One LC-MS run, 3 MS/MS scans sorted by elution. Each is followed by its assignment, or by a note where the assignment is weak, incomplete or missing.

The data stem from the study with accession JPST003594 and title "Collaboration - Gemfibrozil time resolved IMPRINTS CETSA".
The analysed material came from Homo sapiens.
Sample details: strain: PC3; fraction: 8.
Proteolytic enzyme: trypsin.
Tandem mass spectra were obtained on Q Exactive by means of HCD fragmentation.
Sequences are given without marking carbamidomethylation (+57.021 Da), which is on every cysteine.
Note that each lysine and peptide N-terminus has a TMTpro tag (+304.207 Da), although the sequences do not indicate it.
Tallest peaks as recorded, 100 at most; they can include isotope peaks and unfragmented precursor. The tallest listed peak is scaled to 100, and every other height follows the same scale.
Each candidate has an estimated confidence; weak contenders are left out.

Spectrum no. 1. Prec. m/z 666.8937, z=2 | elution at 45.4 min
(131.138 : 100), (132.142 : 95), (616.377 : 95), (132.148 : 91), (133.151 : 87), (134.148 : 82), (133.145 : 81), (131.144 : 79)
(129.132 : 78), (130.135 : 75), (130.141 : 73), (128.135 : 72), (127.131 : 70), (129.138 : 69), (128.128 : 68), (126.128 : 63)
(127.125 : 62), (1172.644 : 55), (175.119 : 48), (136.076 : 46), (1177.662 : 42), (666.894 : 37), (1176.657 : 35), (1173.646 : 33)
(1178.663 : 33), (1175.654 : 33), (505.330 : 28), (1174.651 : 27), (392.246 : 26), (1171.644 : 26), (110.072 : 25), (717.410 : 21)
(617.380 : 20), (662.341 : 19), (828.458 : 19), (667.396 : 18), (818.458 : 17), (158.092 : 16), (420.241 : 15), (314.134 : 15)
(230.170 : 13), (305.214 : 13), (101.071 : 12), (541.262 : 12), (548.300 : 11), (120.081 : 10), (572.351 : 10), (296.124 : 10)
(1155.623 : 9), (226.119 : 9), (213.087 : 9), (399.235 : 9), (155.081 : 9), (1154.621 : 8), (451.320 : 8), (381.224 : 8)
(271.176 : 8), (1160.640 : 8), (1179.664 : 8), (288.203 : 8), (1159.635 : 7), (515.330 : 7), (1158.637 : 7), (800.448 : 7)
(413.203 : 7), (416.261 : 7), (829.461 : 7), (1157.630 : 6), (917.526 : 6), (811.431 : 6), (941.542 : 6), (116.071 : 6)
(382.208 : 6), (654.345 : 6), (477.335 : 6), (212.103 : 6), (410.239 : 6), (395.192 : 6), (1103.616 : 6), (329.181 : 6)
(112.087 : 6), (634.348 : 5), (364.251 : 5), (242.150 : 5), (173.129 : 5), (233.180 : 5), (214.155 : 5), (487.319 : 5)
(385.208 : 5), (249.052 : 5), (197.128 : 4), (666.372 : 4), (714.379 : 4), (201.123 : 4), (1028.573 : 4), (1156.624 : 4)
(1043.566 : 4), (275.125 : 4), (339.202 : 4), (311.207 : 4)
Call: SLPDTVQIR (almost certain, 99%)
Fragment assignments: imm. Q 101.071 | imm. R-NH3 112.087 | tag reporter 126.128 | tag reporter 127.125 | tag reporter 127.131 | tag reporter 128.128 | tag reporter 128.135 | tag reporter 129.132 | tag reporter 129.138 | tag reporter 130.135 | tag reporter 130.141 | tag reporter 131.138 | tag reporter 131.144 | tag reporter 132.142 | tag reporter 132.148 | tag reporter 133.145 | tag reporter 133.151 | tag reporter 134.148 | y1-NH3 158.092 | y1 175.119 | y2-NH3 271.176 | y2 288.203 | internal-PDT-H2O 296.124 | cleaved tag 305.214 | internal-PDT 314.134 | internal-TVQ 329.181 | a1 364.251 | b1 392.246 | y3-NH3 399.235 | internal-PDTV 413.203 | y3 416.261 | a2 477.335 | b2-H2O 487.319 | b2 505.330 | y4 515.330 | internal-PDTVQ 541.262 | y5 616.377 | y5 isotope 617.380 | internal-PDTVQI 654.345 | parent 2+ 666.894 | parent 2+ isotope 667.396 | y6-NH3 714.379 | b4 717.410 | b5-H2O 800.448 | y7-NH3 811.431 | b5 818.458 | y7 828.458 | y7 isotope 829.461 | b6 917.526 | y8 941.542

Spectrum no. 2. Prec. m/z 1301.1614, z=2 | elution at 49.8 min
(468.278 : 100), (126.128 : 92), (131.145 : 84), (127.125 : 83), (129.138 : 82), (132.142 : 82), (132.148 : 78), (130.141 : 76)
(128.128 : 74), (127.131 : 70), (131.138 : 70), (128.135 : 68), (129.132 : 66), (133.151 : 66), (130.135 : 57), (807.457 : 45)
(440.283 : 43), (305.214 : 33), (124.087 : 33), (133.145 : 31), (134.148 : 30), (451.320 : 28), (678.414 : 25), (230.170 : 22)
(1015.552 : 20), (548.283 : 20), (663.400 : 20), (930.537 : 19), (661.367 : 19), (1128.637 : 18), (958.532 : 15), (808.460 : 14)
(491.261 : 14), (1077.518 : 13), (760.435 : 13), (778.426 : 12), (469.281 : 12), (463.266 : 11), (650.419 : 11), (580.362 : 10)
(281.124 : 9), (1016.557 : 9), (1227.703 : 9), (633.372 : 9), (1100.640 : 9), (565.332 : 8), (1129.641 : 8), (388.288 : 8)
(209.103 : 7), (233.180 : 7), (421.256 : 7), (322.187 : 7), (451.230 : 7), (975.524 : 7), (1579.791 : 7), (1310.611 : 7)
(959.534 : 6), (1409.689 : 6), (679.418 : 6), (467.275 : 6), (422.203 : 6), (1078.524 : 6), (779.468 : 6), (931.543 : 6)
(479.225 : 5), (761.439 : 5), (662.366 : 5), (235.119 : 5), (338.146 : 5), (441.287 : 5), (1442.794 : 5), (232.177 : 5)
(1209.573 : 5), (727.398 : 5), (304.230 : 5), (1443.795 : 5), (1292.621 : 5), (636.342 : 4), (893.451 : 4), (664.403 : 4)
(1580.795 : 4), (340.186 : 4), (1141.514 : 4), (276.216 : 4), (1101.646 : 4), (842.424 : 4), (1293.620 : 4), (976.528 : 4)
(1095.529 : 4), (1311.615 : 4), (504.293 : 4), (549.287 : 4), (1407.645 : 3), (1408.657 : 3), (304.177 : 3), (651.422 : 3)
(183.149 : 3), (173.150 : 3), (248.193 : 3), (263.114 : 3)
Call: YPIEHGIITNW[+15.9949]DDM[+15.9949]EK (more likely than not, 75%)
Fragment assignments: tag reporter 126.128 | tag reporter 127.125 | tag reporter 127.131 | tag reporter 128.128 | tag reporter 128.135 | tag reporter 129.132 | tag reporter 129.138 | tag reporter 130.135 | tag reporter 130.141 | tag reporter 131.138 | tag reporter 131.145 | tag reporter 132.142 | tag reporter 132.148 | tag reporter 133.145 | tag reporter 133.151 | tag reporter 134.148 | cleaved tag 305.214 | internal-PIE 340.186 | internal-HGII 421.256 | a1 440.283 | a1 isotope 441.287 | y1 451.320 | b1 468.278 | b1 isotope 469.281 | b2 565.332 | y2 580.362 | a3 650.419 | a3 isotope 651.422 | y3-CH4SO 663.400 | y3-CH4SO isotope 664.403 | b3 678.414 | b3 isotope 679.418 | y3 727.398 | y4-CH4SO 778.426 | b4 807.457 | b4 isotope 808.460 | y4 842.424 | y5-CH4SO 893.451 | y6-CH4SO 1095.529 | y6-H2O 1141.514 | y7-CH4SO 1209.573 | b8 1227.703 | y8-CH4SO 1310.611 | y8-CH4SO isotope 1311.615 | b10 1442.794 | b10 isotope 1443.795

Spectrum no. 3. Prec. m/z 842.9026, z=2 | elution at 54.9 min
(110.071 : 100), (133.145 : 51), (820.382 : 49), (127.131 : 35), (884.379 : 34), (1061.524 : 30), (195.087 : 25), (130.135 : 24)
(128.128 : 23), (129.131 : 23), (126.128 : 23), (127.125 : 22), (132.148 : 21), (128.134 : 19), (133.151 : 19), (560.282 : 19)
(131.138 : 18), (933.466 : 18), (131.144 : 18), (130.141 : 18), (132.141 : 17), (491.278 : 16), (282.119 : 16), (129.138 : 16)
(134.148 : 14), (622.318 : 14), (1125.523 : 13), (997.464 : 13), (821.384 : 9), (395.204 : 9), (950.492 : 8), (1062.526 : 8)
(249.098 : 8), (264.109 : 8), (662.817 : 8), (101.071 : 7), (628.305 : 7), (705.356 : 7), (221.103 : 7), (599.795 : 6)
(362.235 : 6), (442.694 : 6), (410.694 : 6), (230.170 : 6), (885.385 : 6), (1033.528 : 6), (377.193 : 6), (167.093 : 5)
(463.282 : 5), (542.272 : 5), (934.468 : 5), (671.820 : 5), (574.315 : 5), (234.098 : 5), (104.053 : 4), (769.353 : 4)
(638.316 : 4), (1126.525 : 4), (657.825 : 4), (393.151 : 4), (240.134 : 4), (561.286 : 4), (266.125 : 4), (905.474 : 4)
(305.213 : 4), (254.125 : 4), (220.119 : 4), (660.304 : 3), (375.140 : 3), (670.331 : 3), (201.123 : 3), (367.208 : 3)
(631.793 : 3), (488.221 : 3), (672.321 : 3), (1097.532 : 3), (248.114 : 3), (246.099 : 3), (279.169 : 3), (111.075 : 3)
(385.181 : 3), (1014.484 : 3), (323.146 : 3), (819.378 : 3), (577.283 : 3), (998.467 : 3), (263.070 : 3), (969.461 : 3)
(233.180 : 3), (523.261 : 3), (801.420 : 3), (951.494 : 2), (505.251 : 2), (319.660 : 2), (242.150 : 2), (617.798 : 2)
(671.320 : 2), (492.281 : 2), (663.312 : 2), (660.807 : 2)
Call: GEMM[+15.9949]DLQHGSLF (more likely than not, 65%) / GEM[+15.9949]MDLQHGSLF (less likely, 30%)
The peaks do not settle the modification site.
Fragment assignments (best match): imm. Q 101.071 | imm. M 104.053 | imm. H 110.071 | imm. H isotope 111.075 | tag reporter 126.128 | tag reporter 127.125 | tag reporter 127.131 | tag reporter 128.128 | tag reporter 128.134 | tag reporter 129.131 | tag reporter 129.138 | tag reporter 130.135 | tag reporter 130.141 | tag reporter 131.138 | tag reporter 131.144 | tag reporter 132.141 | tag reporter 132.148 | tag reporter 133.145 | tag reporter 133.151 | tag reporter 134.148 | internal-HGS-H2O 264.109 | y2 279.169 | internal-HGS 282.119 | cleaved tag 305.213 | internal-QHG 323.146 | b1 362.235 | internal-HGSL 395.204 | a2 463.282 | b2 491.278 | b2 isotope 492.281 | y5-H2O 542.272 | y5 560.282 | y5 isotope 561.286 | b3 622.318 | b8 2+ 631.793 | b9 2+ 660.304 | b9 2+ isotope 660.807 | y6-H2O 670.331 | y6-NH3 671.320 | b4-CH4SO 705.356 | b4 769.353 | y7 801.420 | b5-CH4SO 820.382 | b5-CH4SO isotope 821.384 | b5 884.379 | b5 isotope 885.385 | b6-CH4SO 933.466 | b6-CH4SO isotope 934.468 | b6 997.464 | b6 isotope 998.467 | b7-CH4SO 1061.524 | b7-CH4SO isotope 1062.526 | a7 1097.532 | b7 1125.523 | b7 isotope 1126.525